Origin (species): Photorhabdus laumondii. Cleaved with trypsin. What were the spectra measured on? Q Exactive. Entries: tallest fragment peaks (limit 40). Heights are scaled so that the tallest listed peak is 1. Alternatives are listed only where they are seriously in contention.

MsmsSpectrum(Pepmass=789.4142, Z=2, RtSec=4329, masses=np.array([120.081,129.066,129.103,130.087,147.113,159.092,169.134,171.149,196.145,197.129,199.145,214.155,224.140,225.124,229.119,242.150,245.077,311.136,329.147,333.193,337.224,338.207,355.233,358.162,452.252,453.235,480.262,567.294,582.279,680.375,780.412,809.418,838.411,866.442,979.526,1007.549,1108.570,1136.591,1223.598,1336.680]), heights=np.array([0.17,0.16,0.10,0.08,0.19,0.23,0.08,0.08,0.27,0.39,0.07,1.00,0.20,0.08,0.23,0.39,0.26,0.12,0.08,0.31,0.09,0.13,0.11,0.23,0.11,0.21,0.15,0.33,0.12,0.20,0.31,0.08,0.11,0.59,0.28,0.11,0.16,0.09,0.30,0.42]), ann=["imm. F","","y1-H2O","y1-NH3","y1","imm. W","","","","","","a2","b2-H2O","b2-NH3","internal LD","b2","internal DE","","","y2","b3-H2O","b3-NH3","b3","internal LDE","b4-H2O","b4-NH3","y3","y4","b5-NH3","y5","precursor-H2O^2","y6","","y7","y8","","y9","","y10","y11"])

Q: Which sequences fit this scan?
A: QILDELGEISFWK
Confidence: confident

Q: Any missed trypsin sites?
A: It has none.

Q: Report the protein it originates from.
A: Molybdopterin molybdenumtransferase (moeA, A0A6L9JDX2), residues 265 to 277.

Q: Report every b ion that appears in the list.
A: b2 and b3.

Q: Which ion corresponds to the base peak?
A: Peak m/z 214.155 -> a2: the first 2 residues (QI), charge 1+, minus CO.